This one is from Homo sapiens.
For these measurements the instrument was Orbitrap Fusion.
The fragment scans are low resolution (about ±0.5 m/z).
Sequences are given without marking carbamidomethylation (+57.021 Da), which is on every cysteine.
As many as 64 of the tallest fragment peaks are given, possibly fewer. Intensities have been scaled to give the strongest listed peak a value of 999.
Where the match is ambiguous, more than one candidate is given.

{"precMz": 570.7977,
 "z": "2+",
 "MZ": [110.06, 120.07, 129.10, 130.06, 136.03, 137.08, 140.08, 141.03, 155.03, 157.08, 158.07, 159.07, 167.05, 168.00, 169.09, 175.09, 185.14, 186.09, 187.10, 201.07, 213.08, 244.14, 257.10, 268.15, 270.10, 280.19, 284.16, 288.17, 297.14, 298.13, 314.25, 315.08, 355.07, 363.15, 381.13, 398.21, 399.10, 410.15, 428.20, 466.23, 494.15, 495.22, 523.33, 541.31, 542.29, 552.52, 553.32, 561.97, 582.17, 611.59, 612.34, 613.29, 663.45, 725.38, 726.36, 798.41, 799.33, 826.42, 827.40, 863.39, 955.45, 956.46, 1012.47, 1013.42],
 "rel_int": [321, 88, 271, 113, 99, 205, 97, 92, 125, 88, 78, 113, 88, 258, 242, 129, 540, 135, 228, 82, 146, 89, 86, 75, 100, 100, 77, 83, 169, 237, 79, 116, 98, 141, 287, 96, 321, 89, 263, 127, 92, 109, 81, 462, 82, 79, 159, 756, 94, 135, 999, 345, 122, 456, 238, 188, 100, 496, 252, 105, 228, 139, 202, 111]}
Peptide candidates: {"QGETLALNER(+10)": "99%"}
Modifications: a heavy SILAC label on R10
Calculated mass: 1139.5810 Da
Mass error: -0.2 ppm
Share of listed intensity explained: 57%
Bonds covered: 9 of 9
Observed mass: 1139.581 Da
Assignments:
- 167.05: y1-H2O
- 168.00: b2-H2O or y1-NH3
- 185.14: y1
- 186.09: b2
- 297.14: b3-H2O or y2-NH3
- 298.13: b3-NH3
- 314.25: y2
- 315.08: b3
- 363.15: y6++
- 398.21: b4-H2O
- 399.10: b4-NH3
- 410.15: y3-H2O
- 428.20: y3
- 541.31: y4
- 542.29: y4 M+1
- 561.97: precursor-H2O++
- 582.17: b6-H2O
- 612.34: y5
- 613.29: y5 M+1
- 725.38: y6
- 726.36: y6 M+1
- 826.42: y7
- 955.45: y8
- 1012.47: y9
- 1013.42: y9 M+1